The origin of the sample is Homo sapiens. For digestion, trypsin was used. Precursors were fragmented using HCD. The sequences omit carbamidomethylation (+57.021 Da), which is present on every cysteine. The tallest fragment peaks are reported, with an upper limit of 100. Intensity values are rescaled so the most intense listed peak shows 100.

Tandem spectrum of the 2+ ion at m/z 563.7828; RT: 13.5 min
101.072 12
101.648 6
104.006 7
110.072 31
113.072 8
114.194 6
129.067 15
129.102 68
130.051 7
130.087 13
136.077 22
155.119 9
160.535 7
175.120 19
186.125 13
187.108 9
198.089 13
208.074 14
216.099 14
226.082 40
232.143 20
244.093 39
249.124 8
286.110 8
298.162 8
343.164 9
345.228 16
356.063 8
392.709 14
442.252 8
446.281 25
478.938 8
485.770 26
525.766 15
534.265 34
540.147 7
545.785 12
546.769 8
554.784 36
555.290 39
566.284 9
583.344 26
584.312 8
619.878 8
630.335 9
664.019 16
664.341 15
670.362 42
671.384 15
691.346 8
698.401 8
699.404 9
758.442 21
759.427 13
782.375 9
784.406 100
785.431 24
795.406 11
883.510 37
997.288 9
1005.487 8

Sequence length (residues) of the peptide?
10 amino acid residues.

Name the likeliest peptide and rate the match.
  (ac)-NSVNSHTIGR	99%

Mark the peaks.
| m/z | ion |
|---|---|
| 784.406 | y7 |
| 670.362 | y6 |
| 226.082 | b2-H2O |
| 244.093 | b2 |
| 555.290 | prec-H2O++ iso1 |
| 554.784 | prec-H2O++ |
| 110.072 | H immonium |
| 583.344 | y5 |
| 446.281 | y4 |
| 232.143 | y2 |
| 175.120 | y1 |
| 345.228 | y3 |
| 129.067 | a1 |
| 216.099 | a2 |
| 392.709 | y7++ |
| 343.164 | b3 |
| 442.252 | y8++ |

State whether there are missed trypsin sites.
Zero.

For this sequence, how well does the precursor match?
Taking 563.7836 as the calculated m/z, the error equals -1.5 ppm.